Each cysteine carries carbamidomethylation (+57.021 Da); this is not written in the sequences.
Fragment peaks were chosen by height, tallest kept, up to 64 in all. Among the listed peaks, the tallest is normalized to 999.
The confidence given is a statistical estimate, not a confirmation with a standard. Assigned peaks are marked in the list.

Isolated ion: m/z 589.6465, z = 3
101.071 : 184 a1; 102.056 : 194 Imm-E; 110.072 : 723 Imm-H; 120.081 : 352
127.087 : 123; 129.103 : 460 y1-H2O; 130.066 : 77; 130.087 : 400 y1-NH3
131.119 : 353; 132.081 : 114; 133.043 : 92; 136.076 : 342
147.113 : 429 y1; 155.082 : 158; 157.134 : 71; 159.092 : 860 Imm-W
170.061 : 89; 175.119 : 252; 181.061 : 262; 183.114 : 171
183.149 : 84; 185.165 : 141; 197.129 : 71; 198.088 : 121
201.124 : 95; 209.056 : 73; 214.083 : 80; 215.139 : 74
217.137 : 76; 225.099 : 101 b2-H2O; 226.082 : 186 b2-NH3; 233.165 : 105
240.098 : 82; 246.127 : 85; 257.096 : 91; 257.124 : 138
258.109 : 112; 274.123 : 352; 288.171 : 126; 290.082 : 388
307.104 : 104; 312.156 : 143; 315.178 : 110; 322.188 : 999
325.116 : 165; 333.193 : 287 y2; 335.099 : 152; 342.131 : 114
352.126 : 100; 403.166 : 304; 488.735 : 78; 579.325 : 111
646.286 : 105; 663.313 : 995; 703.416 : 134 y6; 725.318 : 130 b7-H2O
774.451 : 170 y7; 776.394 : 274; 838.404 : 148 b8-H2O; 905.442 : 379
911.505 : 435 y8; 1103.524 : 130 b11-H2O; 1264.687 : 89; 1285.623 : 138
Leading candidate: QNGSVEQIHAGVTLWK, probability 0.90
Elemental formula: C78H123N23O24 | Calculated monoisotopic mass: 1765.9111 Da | Precursor mass error: +3.7 ppm | Matched intensity: 35% | Bonds covered: 5 of 15 | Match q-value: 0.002 | Source protein: Metalloprotease TldD/E C-terminal domain-containing protein (FUT82_12650, A0A0B7GWA9) | Order taken from the database: Q1-I8, G11-L14
Looks chimeric with: ICEIPEDFR (2+, m/z 589.78): 175.119 y1, 274.123 b2, 322.188 y2, 403.166 b3, 663.313 y5, 776.394 y6, 905.442 y7

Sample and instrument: Experimental condition: material: cell pellet. The digestion used trypsin. For these measurements the instrument was Q Exactive.